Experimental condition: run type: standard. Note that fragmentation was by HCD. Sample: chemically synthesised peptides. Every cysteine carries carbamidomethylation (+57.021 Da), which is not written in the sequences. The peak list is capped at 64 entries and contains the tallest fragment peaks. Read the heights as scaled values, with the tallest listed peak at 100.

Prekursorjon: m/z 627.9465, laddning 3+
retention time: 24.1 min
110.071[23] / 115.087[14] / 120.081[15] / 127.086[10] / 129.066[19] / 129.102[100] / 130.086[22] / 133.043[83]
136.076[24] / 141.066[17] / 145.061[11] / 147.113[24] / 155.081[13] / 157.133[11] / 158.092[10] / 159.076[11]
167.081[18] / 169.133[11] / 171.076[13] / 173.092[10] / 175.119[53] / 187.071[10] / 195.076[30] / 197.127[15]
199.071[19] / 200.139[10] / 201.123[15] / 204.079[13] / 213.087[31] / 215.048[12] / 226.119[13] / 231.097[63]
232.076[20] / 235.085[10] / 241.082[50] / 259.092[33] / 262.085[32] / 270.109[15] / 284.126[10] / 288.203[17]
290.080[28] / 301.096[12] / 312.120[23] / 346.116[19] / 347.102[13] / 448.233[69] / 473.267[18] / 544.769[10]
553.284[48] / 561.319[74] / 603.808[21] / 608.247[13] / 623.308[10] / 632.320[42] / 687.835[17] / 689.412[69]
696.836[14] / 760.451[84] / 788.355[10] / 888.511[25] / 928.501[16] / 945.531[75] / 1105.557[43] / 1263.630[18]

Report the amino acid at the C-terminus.
That is arginine (R).

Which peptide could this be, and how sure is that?
EEACEGTCGQAKICLR
Confidence in the match: 99%
Alternatives: n/a

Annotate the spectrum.
mz,ion
133.043,imm. C(cam)
141.066,int GT-H2O
158.092,y(1)-NH3
159.076,int GT
175.119,y(1)
187.071,int EG
200.139,int AK
204.079,int AC-CO
231.097,a(2)
232.076,int AC
241.082,b(2)-H2O
259.092,b(2)
262.085,int TC
288.203,y(2)
290.080,int CE
312.120,b(3)-H2O
346.116,int CGQ
347.102,int CEG
448.233,y(3)
473.267,y(8)++
544.769,y(9)-NH3++
553.284,y(9)++
561.319,y(4)
603.808,y(10)++
623.308,y(11)-H2O++
632.320,y(11)++
687.835,y(12)-H2O++
689.412,y(5)
696.836,y(12)++
760.451,y(6)
888.511,y(7)
928.501,y(8)-NH3
945.531,y(8)
1105.557,y(9)
1263.630,y(11)

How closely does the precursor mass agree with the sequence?
From the calculated m/z, 627.9466, an error of -0.1 ppm follows.

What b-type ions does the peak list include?
b2.

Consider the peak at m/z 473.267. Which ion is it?
Assignment for m/z 473.267: y(8)++, i.e. the last 8 residues (GQAKICLR), charge 2+.